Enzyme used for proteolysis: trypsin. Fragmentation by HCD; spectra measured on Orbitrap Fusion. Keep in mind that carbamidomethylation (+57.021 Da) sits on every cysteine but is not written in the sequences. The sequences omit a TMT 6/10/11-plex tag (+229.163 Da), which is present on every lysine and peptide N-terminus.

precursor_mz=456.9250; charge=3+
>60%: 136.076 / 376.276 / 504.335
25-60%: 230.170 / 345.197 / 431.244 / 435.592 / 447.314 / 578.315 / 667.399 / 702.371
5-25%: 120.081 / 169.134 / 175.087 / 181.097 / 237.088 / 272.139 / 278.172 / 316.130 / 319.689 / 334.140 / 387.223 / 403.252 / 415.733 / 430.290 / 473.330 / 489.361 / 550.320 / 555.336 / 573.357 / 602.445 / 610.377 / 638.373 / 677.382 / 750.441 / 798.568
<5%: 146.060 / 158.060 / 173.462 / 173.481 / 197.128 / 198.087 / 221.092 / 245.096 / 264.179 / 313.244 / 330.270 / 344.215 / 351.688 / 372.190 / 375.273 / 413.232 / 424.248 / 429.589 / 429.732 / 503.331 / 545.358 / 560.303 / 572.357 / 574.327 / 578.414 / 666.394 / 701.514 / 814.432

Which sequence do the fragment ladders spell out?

With m/z 456.9250 and charge 3+, the precursor has a neutral mass of 1367.753 Da.

y series, reading in from the C-terminus, initial value water plus a proton (19.018):
y1 376.276: +357.258 = K(+229.16)
y2 447.314: +71.038 = A
y3 504.335: +57.021 = G
y4 667.399: +163.064 = Y
y5 814.432: +147.033 = M(+15.99)
Final y -> MH+: 554.33 = a gap that this step does not resolve

We read the b series from the N-terminus, starting from a proton (1.007):
b1 345.197: +344.190 = D with the terminal +229.16
b3 555.336: +210.139 = possibly L/I + P (order not shown)
b4 702.371: +147.035 = M(+15.99)

Sequence with mass gaps: D{210.139}M(ox)YGAK.

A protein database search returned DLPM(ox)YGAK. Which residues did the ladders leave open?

LP accounts for the 210.139 gap (calc. 210.137).
The peptide's calculated mass is 1367.752 Da.

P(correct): 0.99
Marked peaks: immonium Y (136.076), int. YG (221.092), cleaved tag (230.170), int. PM(ox) (245.096), b1 (345.197), y1 (376.276), a2 (430.290), parent-CH4SO^3+ (435.592), y2 (447.314), y3 (504.335), b3 (555.336), b4-CH4SO (638.373), y4 (667.399), b4 (702.371), y5-CH4SO (750.441), y5 (814.432)